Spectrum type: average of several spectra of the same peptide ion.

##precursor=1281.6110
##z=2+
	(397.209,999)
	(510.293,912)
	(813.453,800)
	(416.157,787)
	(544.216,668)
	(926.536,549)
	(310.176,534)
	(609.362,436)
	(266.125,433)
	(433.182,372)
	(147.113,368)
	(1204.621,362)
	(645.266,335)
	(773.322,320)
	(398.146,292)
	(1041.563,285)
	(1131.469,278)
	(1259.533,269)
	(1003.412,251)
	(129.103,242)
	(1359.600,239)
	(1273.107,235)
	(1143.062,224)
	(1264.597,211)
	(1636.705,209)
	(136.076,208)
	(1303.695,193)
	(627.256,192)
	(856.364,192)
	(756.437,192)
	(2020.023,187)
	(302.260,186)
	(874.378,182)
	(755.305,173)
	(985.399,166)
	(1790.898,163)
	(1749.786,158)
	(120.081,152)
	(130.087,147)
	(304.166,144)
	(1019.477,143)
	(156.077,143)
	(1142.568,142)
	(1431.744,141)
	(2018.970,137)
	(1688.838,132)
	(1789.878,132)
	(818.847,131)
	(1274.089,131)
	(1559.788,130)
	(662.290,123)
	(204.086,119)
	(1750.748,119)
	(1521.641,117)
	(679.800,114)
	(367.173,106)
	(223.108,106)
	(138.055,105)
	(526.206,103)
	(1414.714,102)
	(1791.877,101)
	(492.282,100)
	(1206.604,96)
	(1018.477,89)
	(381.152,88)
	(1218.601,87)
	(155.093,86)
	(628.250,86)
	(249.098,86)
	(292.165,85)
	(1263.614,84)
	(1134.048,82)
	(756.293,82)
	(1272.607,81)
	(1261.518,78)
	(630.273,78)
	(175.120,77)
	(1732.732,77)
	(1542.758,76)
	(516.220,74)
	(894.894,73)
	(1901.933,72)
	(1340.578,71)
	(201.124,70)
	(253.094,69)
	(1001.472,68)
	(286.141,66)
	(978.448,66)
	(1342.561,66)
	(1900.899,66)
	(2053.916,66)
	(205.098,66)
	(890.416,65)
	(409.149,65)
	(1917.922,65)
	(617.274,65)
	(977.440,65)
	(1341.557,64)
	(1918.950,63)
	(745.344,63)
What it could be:
* YDHQTQTEQQVYDIGFVLSYK [99%]
Formula: C116H168N28O38; Calculated monoisotopic mass: 2561.2074 Da; Matched intensity: 79%; Cleavages seen: 19 of 20; Order not shown by the fragments: Y1-D2
Interpreted peaks: {"imm F": 120.081, "y1-H2O": 129.103, "y1-NH3": 130.087, "imm Y": 136.076, "y1": 147.113, "internal LS": 201.124, "internal GF": 205.098, "internal DH": 253.094, "internal HQ": 266.125, "internal DIG": 286.141, "y2-H2O": 292.165, "internal GFV": 304.166, "y2": 310.176, "internal HQT": 367.173, "internal DHQ": 381.152, "y3": 397.209, "b3-H2O": 398.146, "b3": 416.157, "y4-H2O": 492.282, "y4": 510.293, "a4": 516.220, "b4-H2O": 526.206, "b4": 544.216, "y5": 609.362, "a5": 617.274, "b5-H2O": 627.256, "b5-H2O M+1": 628.250, "b10^2": 630.273, "b5": 645.266, "b11^2": 679.800, "b6-H2O": 755.305, "b6-NH3": 756.293, "y6": 756.437, "b6": 773.322, "y7": 813.453, "b13^2": 818.847, "b7-H2O": 856.364, "b7": 874.378, "b15-H2O^2": 894.894, "y8": 926.536, "b16^2": 977.440, "b8-H2O": 985.399, "b8": 1003.412, "y9": 1041.563, "b9": 1131.469, "y19-NH3^2": 1134.048, "y19^2": 1142.568, "y19^2 M+1": 1143.062, "y10": 1204.621, "b10": 1259.533, "precursor-H2O^2": 1272.607, "precursor-NH3^2": 1273.107, "y11": 1303.695, "b11-H2O": 1340.578, "b11-NH3": 1341.557, "b11-NH3 M+1": 1342.561, "y12-NH3": 1414.714, "y12": 1431.744, "b12": 1521.641, "b13": 1636.705, "y14": 1688.838, "b14-NH3": 1732.732, "b14": 1749.786, "y15": 1789.878, "y15 M+1": 1790.898, "y15 M+2": 1791.877}

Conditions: Sampled organism(s): Escherichia coli. Fragmentation type: HCD.